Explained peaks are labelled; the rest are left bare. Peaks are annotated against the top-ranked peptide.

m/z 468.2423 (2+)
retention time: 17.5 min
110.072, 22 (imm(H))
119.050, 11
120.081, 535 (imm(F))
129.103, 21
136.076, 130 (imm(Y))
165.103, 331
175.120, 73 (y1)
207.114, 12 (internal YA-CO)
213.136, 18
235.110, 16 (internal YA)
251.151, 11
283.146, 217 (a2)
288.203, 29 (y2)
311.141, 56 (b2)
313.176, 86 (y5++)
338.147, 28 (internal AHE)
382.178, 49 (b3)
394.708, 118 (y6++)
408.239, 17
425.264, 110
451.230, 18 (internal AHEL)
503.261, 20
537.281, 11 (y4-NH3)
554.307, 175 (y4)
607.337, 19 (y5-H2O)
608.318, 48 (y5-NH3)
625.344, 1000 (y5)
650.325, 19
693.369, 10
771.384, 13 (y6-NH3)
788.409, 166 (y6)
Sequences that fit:
1) FYAHELR (0.35)
2) YFAHELR (0.20)
3) YFAEHLR (0.20)

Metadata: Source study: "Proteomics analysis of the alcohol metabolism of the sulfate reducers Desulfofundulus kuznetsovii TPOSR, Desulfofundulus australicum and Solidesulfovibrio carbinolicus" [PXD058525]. Sample conditions: material: cells; genotype: wild type; treatment: electron donor: methanol; dose: 20 mM; medium: sulfate basal medium with cobalt and vitamin B12; time: mid-exponential phase. Proteins were digested with trypsin. Acquisition: HCD on Orbitrap Exploris 480.